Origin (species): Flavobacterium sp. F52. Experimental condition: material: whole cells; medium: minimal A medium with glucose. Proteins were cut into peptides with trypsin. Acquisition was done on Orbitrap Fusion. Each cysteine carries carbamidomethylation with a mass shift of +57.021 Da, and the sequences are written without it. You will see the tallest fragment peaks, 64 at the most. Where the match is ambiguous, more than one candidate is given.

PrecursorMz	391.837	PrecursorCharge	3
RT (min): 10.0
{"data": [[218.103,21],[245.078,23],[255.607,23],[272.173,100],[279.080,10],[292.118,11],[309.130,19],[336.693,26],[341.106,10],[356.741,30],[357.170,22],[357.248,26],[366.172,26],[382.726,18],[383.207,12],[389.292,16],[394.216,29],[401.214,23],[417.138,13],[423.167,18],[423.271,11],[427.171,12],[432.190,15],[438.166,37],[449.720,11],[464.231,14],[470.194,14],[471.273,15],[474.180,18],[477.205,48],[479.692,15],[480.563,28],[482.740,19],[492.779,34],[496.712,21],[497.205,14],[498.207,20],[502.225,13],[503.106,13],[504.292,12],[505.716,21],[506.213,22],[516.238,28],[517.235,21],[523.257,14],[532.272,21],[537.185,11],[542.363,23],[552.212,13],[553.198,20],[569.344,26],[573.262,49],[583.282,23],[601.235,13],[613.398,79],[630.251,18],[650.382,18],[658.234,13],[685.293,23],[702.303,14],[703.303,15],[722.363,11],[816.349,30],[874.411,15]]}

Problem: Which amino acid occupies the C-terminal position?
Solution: It is arginine (R).

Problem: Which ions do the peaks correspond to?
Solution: y2 = 272.17, b5-H2O(2+) = 292.12, internal GHN = 309.13, y3 = 401.21, y8(2+) = 477.21, y9-H2O(2+) = 496.71, y9-NH3(2+) = 497.21, y9(2+) = 505.72, y9(2+) M+1 = 506.21, y4 = 516.24, y5 = 573.26, b5 = 601.24, y6 = 702.30, y7 = 816.35

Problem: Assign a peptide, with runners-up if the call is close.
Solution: YGHNEGDEPR
Reliability: 0.90
Alternative assignments: n/a

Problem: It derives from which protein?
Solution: oxoglutarate dehydrogenase (succinyl-transferring) (sucA, A0A2N9P9Z4, Flavobacterium columnare), residues 448 to 457; the same sequence is also encoded elsewhere (other genes: 7).

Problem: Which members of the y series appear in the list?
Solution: y2, y3, y4, y5, y6, y7, y8 and y9.

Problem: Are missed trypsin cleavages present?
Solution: None.

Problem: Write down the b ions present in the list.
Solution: b5.